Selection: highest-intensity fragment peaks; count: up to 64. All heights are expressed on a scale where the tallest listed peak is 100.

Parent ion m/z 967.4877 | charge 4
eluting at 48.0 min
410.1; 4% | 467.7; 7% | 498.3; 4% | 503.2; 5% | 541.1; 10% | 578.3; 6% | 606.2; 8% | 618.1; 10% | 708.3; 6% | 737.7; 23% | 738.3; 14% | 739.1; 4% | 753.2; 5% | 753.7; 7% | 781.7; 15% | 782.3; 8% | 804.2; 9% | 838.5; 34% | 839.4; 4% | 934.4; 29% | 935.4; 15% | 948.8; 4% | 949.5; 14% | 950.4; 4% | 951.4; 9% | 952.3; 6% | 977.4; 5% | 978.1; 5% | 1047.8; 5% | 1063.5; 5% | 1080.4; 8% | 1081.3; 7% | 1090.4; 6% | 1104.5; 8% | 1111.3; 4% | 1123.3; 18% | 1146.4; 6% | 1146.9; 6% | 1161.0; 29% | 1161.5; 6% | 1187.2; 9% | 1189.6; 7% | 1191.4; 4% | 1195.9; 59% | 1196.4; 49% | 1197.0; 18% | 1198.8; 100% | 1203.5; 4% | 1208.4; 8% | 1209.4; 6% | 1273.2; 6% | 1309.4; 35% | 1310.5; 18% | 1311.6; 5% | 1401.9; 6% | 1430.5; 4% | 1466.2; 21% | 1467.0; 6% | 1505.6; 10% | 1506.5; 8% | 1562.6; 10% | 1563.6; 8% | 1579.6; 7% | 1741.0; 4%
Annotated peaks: no ion series assigned
Call: unassigned
Measured neutral mass: 3865.922 Da

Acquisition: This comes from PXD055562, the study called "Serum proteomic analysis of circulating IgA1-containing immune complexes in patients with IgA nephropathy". The biological material was derived from Homo sapiens. Proteins were cut into peptides with trypsin. Instrument | LTQ Orbitrap Velos. Expect fragment mass errors of up to 0.5 m/z.